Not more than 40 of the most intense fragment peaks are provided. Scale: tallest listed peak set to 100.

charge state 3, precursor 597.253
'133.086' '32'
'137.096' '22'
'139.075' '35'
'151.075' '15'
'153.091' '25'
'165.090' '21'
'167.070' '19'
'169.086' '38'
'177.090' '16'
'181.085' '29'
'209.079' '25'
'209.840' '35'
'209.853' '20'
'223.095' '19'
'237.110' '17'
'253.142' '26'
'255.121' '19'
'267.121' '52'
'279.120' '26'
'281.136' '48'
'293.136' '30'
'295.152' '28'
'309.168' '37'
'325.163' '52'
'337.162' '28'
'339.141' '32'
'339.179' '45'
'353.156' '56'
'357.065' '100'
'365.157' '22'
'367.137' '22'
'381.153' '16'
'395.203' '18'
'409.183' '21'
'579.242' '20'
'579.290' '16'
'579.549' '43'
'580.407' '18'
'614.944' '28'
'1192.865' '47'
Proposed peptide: [Gln->pyro-Glu]-QGMKEM[Oxidation]GYSM[Oxidation]DWRR (confidence 35%); else [Gln->pyro-Glu]-QGM[Oxidation]KEM[Oxidation]GYSMDWRR (confidence 10%); else [Gln->pyro-Glu]-QGM[Oxidation]KEMGYSM[Oxidation]DWRR (confidence 10%)
Same sequence; the site is what is uncertain.
Measured neutral mass: 1788.737 Da
Assignments, taking the likeliest candidate:
279.120: b5 2+
381.153: b7 2+

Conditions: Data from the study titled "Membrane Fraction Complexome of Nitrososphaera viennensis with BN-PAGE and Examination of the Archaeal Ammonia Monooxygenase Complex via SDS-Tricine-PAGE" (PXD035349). Organism(s): Nitrososphaera viennensis EN76. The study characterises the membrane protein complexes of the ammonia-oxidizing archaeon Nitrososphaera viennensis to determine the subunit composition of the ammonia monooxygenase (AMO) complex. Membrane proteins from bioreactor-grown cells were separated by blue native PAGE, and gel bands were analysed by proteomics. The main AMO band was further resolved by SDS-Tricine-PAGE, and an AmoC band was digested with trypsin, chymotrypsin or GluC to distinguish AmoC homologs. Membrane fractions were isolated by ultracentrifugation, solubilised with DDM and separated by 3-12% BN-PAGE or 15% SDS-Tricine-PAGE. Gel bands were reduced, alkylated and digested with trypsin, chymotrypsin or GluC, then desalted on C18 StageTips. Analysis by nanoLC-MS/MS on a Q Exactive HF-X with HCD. Protein digestion was performed with trypsin. Note that fragments of known charge are reported as if singly charged.